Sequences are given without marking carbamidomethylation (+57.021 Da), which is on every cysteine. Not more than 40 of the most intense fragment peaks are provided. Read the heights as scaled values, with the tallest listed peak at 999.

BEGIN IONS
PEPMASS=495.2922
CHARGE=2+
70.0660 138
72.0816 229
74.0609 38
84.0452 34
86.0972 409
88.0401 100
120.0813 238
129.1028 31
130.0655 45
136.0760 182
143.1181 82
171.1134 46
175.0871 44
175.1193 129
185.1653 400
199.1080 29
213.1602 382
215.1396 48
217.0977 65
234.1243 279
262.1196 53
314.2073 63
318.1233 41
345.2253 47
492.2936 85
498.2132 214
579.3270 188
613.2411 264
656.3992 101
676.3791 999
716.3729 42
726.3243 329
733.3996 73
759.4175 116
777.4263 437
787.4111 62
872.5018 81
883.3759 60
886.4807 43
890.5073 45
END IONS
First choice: VLTPSFVAR
Confidence in the match: firm
Modified residues: none
Theoretical neutral mass: 988.5706 Da
Intensity explained: 67%
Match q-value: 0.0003
Protein's organism: Enterobacter cloacae
Neutral mass: 988.570 Da
Explained peaks: [(70.0660, "immonium P"), (72.0816, "immonium V"), (74.0609, "immonium T"), (86.0972, "immonium L/I"), (120.0813, "immonium F"), (143.1181, "int VA-CO"), (171.1134, "int VA"), (175.1193, "y1"), (185.1653, "a2"), (199.1080, "int TP"), (213.1602, "b2"), (215.1396, "int LT"), (314.2073, "b3"), (345.2253, "y3"), (492.2936, "y4"), (579.3270, "y5"), (676.3791, "y6"), (759.4175, "y7-H2O"), (777.4263, "y7"), (872.5018, "y8-H2O"), (890.5073, "y8")]

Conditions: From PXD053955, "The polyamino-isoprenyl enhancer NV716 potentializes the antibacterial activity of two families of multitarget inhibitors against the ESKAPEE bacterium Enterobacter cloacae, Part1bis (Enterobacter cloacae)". The sample analysed here came from Enterobacter cloacae. Sample details: strain: ATCC 23355; material: cell lysate; extract: streptavidin enrichment of click-labelled proteins. Digest: trypsin. Instrument of acquisition: Q Exactive Plus. Charge deconvolution was applied to those fragments whose charge was readable.